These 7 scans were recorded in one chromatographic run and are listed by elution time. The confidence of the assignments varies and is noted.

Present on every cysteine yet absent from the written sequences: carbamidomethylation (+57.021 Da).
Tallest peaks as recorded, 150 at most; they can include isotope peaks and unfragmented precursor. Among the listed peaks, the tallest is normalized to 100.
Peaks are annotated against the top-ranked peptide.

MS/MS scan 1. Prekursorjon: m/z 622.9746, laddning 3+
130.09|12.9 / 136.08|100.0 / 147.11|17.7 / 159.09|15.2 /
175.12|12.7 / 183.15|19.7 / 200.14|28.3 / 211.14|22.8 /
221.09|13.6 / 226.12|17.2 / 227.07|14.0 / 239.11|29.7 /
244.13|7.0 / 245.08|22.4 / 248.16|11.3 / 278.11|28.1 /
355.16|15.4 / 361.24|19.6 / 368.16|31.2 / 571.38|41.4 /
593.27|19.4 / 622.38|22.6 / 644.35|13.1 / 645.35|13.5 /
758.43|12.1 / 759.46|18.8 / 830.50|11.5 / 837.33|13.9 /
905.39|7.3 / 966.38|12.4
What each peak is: no ion series assigned
Peptide call: not identified
Measured neutral mass: 1865.902 Da

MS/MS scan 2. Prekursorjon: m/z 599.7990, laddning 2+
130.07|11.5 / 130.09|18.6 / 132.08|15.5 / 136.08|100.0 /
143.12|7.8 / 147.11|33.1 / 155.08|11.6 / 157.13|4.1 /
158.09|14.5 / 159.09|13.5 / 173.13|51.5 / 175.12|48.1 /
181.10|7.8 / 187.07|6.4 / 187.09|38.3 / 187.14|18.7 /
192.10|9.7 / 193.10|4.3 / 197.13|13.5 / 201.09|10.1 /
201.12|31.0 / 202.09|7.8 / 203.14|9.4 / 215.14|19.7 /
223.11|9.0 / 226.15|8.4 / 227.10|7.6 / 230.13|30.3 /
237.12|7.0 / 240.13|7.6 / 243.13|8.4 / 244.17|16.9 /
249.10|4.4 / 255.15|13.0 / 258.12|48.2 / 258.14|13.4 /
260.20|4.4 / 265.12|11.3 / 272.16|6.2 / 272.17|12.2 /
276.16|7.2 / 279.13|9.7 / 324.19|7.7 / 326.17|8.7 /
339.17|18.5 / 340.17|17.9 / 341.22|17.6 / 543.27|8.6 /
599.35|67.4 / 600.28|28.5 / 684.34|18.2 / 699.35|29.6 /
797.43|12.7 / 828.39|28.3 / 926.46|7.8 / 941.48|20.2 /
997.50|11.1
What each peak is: 158.09: y1-NH3, 159.09: imm(W), 175.12: y1, 230.13: a2, 255.15: y2-NH3, 258.12: b2, 272.17: y2, 699.35: y7, 828.39: y8, 941.48: y9
Peptide call: AWLEGANGQPR (tentative)
Measured neutral mass: 1197.583 Da
Probably mixed in: SLAELSGHLDR (2+), giving 201.12: b2, 272.16: b3, 684.34: y6, 797.43: y7, 926.46: y8, 997.50: y9

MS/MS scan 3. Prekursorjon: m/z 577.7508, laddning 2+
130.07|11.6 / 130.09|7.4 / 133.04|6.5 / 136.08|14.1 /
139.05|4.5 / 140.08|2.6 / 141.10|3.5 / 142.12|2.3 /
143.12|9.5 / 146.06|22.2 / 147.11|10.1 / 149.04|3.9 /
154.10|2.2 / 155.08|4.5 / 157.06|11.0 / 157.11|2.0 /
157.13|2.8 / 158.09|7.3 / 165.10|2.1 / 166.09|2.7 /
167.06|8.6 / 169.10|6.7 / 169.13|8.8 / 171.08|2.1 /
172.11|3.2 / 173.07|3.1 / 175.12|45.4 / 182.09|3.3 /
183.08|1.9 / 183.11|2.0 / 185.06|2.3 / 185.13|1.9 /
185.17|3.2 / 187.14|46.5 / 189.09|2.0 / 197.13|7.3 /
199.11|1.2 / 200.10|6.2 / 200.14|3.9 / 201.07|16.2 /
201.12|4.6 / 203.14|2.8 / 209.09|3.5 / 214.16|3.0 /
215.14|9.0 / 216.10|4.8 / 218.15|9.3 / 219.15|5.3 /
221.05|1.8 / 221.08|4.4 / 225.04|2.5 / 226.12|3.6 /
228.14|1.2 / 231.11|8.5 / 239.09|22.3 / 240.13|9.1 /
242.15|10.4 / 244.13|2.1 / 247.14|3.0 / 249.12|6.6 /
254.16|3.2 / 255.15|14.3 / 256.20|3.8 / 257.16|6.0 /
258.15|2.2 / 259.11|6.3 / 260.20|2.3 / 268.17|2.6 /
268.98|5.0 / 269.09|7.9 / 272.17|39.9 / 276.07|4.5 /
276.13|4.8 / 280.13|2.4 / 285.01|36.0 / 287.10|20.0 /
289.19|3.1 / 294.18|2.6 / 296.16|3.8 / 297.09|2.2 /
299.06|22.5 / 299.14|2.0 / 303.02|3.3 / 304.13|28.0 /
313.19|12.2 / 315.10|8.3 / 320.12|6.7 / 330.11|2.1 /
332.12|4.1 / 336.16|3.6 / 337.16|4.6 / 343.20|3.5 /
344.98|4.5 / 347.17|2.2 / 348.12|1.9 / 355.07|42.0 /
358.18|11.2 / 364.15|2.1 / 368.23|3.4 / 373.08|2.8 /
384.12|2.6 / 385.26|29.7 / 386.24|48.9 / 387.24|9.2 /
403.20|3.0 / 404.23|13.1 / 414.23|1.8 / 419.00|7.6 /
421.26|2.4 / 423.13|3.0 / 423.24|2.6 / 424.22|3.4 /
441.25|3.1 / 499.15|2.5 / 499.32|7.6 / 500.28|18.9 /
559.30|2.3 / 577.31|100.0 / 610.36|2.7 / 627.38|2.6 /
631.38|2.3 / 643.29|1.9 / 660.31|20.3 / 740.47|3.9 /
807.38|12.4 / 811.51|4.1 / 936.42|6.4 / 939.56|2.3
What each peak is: no ion series assigned
Peptide call: unidentified
Measured neutral mass: 1153.487 Da

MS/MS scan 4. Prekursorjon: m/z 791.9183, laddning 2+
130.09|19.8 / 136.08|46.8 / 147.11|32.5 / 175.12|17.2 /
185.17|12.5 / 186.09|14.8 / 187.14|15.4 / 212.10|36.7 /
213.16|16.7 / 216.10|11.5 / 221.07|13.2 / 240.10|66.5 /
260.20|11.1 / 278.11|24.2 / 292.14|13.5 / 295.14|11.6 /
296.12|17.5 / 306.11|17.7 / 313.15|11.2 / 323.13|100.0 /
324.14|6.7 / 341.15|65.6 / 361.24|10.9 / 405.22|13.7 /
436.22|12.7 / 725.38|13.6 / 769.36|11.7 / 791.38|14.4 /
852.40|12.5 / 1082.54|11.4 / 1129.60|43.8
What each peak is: no ion series assigned
Peptide call: no confident match
Measured neutral mass: 1581.822 Da

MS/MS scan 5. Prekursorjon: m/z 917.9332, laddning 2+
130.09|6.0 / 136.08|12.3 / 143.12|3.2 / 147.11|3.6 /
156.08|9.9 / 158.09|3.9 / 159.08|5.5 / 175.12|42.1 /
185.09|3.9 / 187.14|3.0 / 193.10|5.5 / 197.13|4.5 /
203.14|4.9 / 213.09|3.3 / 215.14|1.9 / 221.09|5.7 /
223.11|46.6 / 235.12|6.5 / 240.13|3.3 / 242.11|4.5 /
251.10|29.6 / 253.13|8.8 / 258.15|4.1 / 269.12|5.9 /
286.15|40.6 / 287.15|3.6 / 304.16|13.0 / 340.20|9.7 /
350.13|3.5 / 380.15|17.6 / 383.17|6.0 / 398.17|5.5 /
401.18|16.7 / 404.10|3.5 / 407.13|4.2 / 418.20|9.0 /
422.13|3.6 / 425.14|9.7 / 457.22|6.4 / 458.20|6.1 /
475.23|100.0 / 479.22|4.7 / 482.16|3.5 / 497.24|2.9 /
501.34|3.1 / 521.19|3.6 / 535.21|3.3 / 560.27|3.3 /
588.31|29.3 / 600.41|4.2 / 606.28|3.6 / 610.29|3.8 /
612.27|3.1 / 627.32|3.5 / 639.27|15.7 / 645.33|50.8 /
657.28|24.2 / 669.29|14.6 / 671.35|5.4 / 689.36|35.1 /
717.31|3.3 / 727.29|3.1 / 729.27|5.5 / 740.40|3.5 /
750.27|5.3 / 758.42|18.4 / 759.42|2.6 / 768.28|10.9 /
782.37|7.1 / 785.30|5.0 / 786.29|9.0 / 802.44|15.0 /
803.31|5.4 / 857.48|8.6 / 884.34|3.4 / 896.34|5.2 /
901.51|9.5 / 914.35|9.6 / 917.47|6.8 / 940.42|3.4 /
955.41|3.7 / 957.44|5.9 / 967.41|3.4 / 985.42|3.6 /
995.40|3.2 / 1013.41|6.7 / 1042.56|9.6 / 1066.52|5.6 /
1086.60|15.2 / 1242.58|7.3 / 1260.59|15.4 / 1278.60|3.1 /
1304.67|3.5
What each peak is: no ion series assigned
Peptide call: unassigned
Measured neutral mass: 1833.852 Da

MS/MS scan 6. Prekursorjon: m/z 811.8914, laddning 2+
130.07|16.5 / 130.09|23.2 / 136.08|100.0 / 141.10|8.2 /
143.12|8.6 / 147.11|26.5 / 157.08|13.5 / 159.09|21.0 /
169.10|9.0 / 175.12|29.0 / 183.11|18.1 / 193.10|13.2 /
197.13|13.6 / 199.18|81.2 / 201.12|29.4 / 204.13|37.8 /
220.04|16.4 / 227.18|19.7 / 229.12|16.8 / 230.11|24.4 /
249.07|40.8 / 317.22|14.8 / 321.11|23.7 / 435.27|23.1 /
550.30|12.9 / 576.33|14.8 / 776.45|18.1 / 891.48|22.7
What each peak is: no ion series assigned
Peptide call: unassigned
Measured neutral mass: 1621.768 Da

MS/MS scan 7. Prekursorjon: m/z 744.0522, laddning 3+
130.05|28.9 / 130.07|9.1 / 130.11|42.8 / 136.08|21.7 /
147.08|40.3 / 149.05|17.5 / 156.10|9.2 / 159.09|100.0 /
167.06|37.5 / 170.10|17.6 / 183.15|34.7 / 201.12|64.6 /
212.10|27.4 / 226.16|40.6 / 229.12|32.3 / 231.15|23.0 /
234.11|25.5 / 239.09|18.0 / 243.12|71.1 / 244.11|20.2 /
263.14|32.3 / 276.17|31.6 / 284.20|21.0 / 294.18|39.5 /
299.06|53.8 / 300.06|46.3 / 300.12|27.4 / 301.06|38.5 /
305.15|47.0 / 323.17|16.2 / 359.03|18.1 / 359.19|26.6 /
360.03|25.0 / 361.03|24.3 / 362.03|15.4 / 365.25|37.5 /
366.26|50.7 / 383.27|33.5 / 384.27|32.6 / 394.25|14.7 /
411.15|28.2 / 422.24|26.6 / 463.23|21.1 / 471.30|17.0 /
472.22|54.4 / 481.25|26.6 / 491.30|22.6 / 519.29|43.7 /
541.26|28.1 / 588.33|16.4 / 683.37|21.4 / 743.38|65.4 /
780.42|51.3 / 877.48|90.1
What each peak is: 159.09: imm(W), 201.12: a2, 229.12: b2, 300.12: int. PSD, 359.19: y3, 422.24: int. PPNL, 472.22: b4, 519.29: int. PPPNL, 541.26: int. PSDLQ, 683.37: y6, 780.42: y7, 877.48: y8
Peptide call: DIWGVEPSDLQIPPPNLPKD (good)
Modified residues: none
Elemental formula: C102H156N24O32
Cleavages seen: 6 of 19
Measured neutral mass: 2229.135 Da

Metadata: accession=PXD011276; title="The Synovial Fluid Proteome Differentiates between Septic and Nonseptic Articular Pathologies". Taxon: Equus caballus. Sample details: material: synovial fluid; health: healthy; collection: post mortem, abattoir; extract: ProteoMiner low-abundance protein enrichment, on-bead tryptic digest. Protease used: trypsin. Mass spectrometer: Q Exactive.